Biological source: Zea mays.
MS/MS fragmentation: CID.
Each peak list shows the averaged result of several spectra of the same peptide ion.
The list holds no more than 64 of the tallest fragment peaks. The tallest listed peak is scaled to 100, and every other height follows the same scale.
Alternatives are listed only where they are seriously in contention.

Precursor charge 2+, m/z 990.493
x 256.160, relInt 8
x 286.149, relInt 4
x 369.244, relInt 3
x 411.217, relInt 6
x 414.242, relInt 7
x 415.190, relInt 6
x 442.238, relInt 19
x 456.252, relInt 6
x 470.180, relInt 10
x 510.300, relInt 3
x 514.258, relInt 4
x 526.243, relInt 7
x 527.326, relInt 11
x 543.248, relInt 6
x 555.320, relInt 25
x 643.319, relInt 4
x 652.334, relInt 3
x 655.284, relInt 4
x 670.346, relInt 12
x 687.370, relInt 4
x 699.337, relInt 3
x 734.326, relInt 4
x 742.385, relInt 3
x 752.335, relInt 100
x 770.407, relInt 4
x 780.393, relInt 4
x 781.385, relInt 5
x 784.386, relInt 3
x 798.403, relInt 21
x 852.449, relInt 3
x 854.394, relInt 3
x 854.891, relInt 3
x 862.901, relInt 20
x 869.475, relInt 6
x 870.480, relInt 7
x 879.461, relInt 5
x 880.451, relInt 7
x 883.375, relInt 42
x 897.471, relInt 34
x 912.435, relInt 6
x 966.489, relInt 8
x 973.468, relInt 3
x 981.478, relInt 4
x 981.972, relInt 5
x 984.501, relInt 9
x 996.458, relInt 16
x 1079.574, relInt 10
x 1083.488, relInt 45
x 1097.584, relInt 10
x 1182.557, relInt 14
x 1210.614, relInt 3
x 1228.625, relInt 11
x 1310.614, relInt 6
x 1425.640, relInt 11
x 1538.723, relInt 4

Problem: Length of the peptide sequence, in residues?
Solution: Residue count: 17.

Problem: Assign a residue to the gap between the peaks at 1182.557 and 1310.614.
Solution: Spacing 128.057 -> glutamine (Q), residue mass 128.059.

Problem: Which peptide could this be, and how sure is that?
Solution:
* GVVWLDQVSLMPEDTYK	firm

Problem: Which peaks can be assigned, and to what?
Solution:
m/z 411.217: y3
m/z 526.243: y4
m/z 655.284: y5
m/z 752.335: y6
m/z 883.375: y7
m/z 996.458: y8
m/z 1083.488: y9
m/z 1182.557: y10
m/z 1310.614: y11
m/z 1425.640: y12
m/z 1538.723: y13
m/z 862.901: y14^2
m/z 912.435: y15^2
m/z 256.160: b3
m/z 442.238: b4
m/z 555.320: b5
m/z 670.346: b6
m/z 798.403: b7
m/z 897.471: b8
m/z 984.501: b9
m/z 1097.584: b10
m/z 1228.625: b11
m/z 734.326: y6-H2O
m/z 854.394: y14-NH3^2
m/z 652.334: b6-H2O
m/z 780.393: b7-H2O
m/z 879.461: b8-H2O
m/z 880.451: b8-NH3
m/z 966.489: b9-H2O
m/z 1079.574: b10-H2O
m/z 1210.614: b11-H2O
m/z 414.242: a4
m/z 527.326: a5
m/z 770.407: a7
m/z 869.475: a8
m/z 981.478: precursor-H2O^2
m/z 981.972: precursor-NH3^2
m/z 286.149: int(VW)
m/z 415.190: int(WLD)
m/z 514.258: int(VWLD)
m/z 543.248: int(WLDQ)
m/z 854.891: y14-NH3^2 iso1
m/z 870.480: a8 iso1

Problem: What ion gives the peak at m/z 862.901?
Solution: It is y14^2 at m/z 862.901: the last 14 residues (WLDQVSLMPEDTYK), charge 2+.

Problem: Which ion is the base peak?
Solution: The peak at m/z 752.335 is assigned to y6, which represents the last 6 residues (PEDTYK), charge 1+.

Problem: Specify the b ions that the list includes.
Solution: b3, b4, b5, b6, b7, b8, b9, b10 and b11.

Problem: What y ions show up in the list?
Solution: y3, y4, y5, y6, y7, y8, y9, y10, y11, y12, y13, y14 and y15.